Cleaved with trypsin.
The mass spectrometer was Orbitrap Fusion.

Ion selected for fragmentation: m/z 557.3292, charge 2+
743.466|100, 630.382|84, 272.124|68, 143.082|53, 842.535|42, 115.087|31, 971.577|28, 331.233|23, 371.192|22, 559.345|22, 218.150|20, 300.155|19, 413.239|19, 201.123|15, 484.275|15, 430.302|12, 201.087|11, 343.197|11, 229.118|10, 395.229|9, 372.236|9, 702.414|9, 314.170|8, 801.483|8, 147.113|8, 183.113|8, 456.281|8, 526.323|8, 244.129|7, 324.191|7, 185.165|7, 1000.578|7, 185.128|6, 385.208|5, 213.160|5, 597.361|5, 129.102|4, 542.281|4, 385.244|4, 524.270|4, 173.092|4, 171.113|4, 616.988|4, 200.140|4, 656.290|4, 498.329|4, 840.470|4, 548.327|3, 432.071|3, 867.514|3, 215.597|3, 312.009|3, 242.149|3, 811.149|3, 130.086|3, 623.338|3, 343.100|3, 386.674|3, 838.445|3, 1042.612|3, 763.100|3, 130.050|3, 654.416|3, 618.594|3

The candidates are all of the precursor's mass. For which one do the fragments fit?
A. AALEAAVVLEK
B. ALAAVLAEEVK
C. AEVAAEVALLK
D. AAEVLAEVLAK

D

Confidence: 0.99
Annotated peaks: 115.09 [a2], 129.10 [y1-H2O], 130.09 [y1-NH3], 143.08 [b2], 147.11 [y1], 173.09 [AE-CO internal], 185.13 [LA internal], 185.17 [VL-CO internal], 200.14 [y2-H2O], 201.09 [AE internal], 201.12 [y2-NH3], 213.16 [VL internal], 218.15 [y2], 229.12 [EV internal], 244.13 [a3], 272.12 [b3], 300.16 [AEV internal], 314.17 [LAE internal], 331.23 [y3], 343.20 [a4], 371.19 [b4], 372.24 [y7 2+], 413.24 [AEVL internal], 430.30 [y4], 456.28 [a5], 484.28 [b5], 548.33 [prec-H2O 2+], 559.35 [y5], 630.38 [y6], 743.47 [y7], 842.54 [y8], 971.58 [y9], 1042.61 [y10]